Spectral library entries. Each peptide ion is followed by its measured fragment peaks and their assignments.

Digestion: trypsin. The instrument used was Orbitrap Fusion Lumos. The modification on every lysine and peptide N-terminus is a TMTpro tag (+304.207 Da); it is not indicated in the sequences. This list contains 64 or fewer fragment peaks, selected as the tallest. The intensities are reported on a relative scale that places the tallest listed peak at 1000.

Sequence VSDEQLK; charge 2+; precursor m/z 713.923
<peaks>
226.824 , 194
230.169 , 148
232.176 , 67
233.186 , 57
244.128 , 32
305.214 , 158 "cleaved tag"
332.108 , 16 "int SDE"
376.288 , 186 "a1"
388.289 , 42
404.283 , 427 "b1"
450.319 , 15
451.320 , 478 "y1"
460.167 , 22 "int SDEQ"
491.314 , 94 "b2"
508.339 , 17
564.403 , 231 "y2"
606.342 , 363 "b3"
606.405 , 18
660.367 , 17
666.383 , 17
675.433 , 53 "y3-NH3"
692.462 , 127 "y3"
704.917 , 112 "precursor-H2O^2"
707.387 , 43 "a4"
735.384 , 227 "b4"
750.412 , 18
752.411 , 50
793.399 , 18
794.398 , 22
803.493 , 46 "y4-H2O"
821.505 , 248 "y4"
835.447 , 67 "a5"
850.482 , 20
862.430 , 41
863.441 , 423 "b5"
866.432 , 16
868.439 , 52
936.532 , 102 "y5"
948.528 , 52 "a6"
961.489 , 17
967.513 , 27
976.527 , 301 "b6"
993.552 , 30
994.536 , 60
1005.559 , 17 "y6-H2O"
1006.538 , 19 "y6-NH3"
1023.562 , 378 "y6"
1033.534 , 31
1036.533 , 27
1042.553 , 56
1104.563 , 16
1112.584 , 22
1116.598 , 39
1122.629 , 128
1179.651 , 18
1194.679 , 66
1195.666 , 43
1197.677 , 120
1253.702 , 86
1254.699 , 95
1265.707 , 744
1267.702 , 604
1269.714 , 405
1271.719 , 1000
</peaks>
ID confidence: secure

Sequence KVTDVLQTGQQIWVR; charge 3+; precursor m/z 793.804
<peaks>
175.119 , 124 "y1"
226.822 , 782
227.335 , 53
230.169 , 79
274.186 , 55 "y2"
295.031 , 56
308.837 , 48
369.261 , 101 "b1^2"
418.796 , 90 "b2^2"
451.321 , 84
460.268 , 128 "y3"
477.070 , 78
490.841 , 55
526.330 , 75
526.833 , 570 "b4^2"
576.367 , 307 "b5^2"
582.397 , 79
632.908 , 166 "b6^2"
696.939 , 223 "b7^2"
745.399 , 64
788.131 , 155 "precursor-NH3^3"
839.995 , 50 "b10^2"
886.489 , 160 "y7"
897.538 , 114
904.031 , 77 "b11^2"
987.536 , 239 "y8"
996.629 , 54
1006.945 , 59
1015.300 , 52
1052.658 , 64 "b4"
1075.617 , 80
1098.569 , 97 "y9-NH3"
1104.133 , 177
1109.640 , 262
1112.644 , 1000
1115.596 , 228 "y9"
1228.683 , 160 "y10"
1236.740 , 60
1280.802 , 69
1327.747 , 258 "y11"
1442.771 , 114 "y12"
1543.823 , 133 "y13"
1642.885 , 77 "y14"
2025.102 , 75
2069.161 , 243
</peaks>
ID confidence: secure

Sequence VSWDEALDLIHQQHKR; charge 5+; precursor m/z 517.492
<peaks>
159.091 , 665 "Imm-W"
217.082 , 185 "int DE-CO"
225.043 , 90
226.817 , 721
226.833 , 191
229.117 , 113 "int LD"
239.095 , 200
240.095 , 102
245.077 , 318 "int DE"
246.124 , 90 "int SW-CO"
274.118 , 93 "int SW"
300.155 , 156 "int ALD"
305.216 , 173 "cleaved tag"
316.113 , 183 "int DEA"
325.203 , 67
372.744 , 65 "y3^2"
376.288 , 300 "a1"
379.889 , 165 "y6^3"
391.262 , 57
404.283 , 724 "b1"
436.772 , 143 "y4^2"
455.279 , 120 "y8^3"
455.614 , 144 "y8^3 iso1"
473.306 , 215 "b2-H2O"
491.315 , 907 "b2"
493.621 , 206 "y9^3"
500.801 , 324 "y5^2"
531.318 , 130 "y10^3"
531.649 , 206 "y10^3 iso1"
554.995 , 113 "y11^3"
569.331 , 1000 "y6^2"
592.340 , 161
625.872 , 452 "y7^2"
636.685 , 97
663.365 , 159
677.397 , 80 "b3"
682.415 , 204 "y8^2"
682.918 , 285 "y8^2 iso1"
739.929 , 437 "y9^2"
740.430 , 544 "y9^2 iso1"
745.259 , 86
760.454 , 78
792.422 , 169 "b4"
796.472 , 147 "y10^2"
796.971 , 160 "y10^2 iso1"
832.997 , 61
844.680 , 57
978.520 , 81
983.541 , 67
1000.596 , 65 "y5"
1324.726 , 68
1603.285 , 66
1621.051 , 55
2241.649 , 51
2341.488 , 77
2569.503 , 61
</peaks>
ID confidence: secure

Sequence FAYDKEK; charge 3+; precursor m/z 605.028
<peaks>
226.811 , 69
226.826 , 340
230.170 , 298
232.177 , 60
233.181 , 80
248.193 , 30
305.214 , 289 "cleaved tag"
323.225 , 46
376.231 , 67
388.287 , 160
424.289 , 64 "a1"
451.320 , 1000 "y1"
452.284 , 153 "b1"
465.751 , 23
477.115 , 33
478.275 , 46
506.834 , 144 "y3^2"
508.341 , 228
518.328 , 31
523.320 , 154 "b2"
534.313 , 89
562.352 , 53 "y2-H2O"
564.349 , 76 "y4^2"
580.364 , 74 "y2"
587.384 , 97
622.340 , 55
645.882 , 78 "y5^2"
681.398 , 117 "y6^2"
681.889 , 67 "b6^2"
686.386 , 60 "b3"
690.891 , 74
726.284 , 31
745.489 , 35
754.934 , 86
791.458 , 33
792.454 , 124
801.409 , 236 "b4"
826.473 , 454
826.970 , 519
828.474 , 546
829.477 , 880
972.578 , 25
1078.609 , 35
1133.626 , 33
1135.638 , 43
1200.656 , 34
1201.644 , 49
1204.684 , 33
1206.676 , 84
1207.644 , 37
1217.703 , 25
1351.740 , 40
1426.788 , 74
1428.784 , 90
1473.787 , 47
1490.792 , 251
1492.799 , 268
1494.798 , 110
1498.818 , 365
1501.823 , 42
1502.829 , 491
1526.814 , 47
1530.831 , 33
1532.834 , 36
</peaks>
ID confidence: secure

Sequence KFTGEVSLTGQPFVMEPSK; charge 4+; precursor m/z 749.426
<peaks>
203.121 , 19
217.133 , 190 "int PF-CO"
226.819 , 193
230.170 , 42
245.128 , 201 "int PF"
261.090 , 26 "int ME"
287.134 , 50 "int TGQ"
305.215 , 34 "cleaved tag"
316.202 , 39
317.704 , 21
318.206 , 240 "y3^2"
344.196 , 156 "int PFV"
388.287 , 25
447.268 , 80
451.320 , 233 "y1"
452.283 , 27
453.271 , 36
475.236 , 22 "int PFVM"
484.962 , 48
493.321 , 29 "b3^2"
518.643 , 44
524.647 , 144
537.653 , 34
538.352 , 198 "y2"
543.328 , 53
580.674 , 34
586.352 , 188 "b5^2"
618.692 , 93
634.404 , 71
635.405 , 1000 "y3"
635.886 , 261 "b6^2"
647.440 , 136
670.397 , 181 "b7-H2O^2"
679.402 , 455 "b7^2"
726.938 , 198 "b8-H2O^2"
735.944 , 357 "b8^2"
746.437 , 73 "y4-H2O"
764.449 , 126 "y4"
786.468 , 261 "b9^2"
805.972 , 106 "b10-H2O^2"
814.978 , 224 "b10^2"
823.491 , 322
865.009 , 197
878.507 , 97
879.007 , 805 "b11^2"
895.487 , 156 "y5"
927.535 , 20 "b12^2"
987.572 , 19
992.557 , 28 "b13-NH3^2"
994.560 , 27 "y6"
1001.070 , 25 "b13^2"
1043.102 , 42
1045.107 , 25
1046.633 , 21
1171.702 , 26 "b5"
1270.764 , 23 "b6"
1336.794 , 38
1337.802 , 54
1340.804 , 26
1342.810 , 29
1357.808 , 20 "b7"
1601.892 , 32
1757.012 , 19 "b11"
2981.378 , 35
</peaks>
ID confidence: secure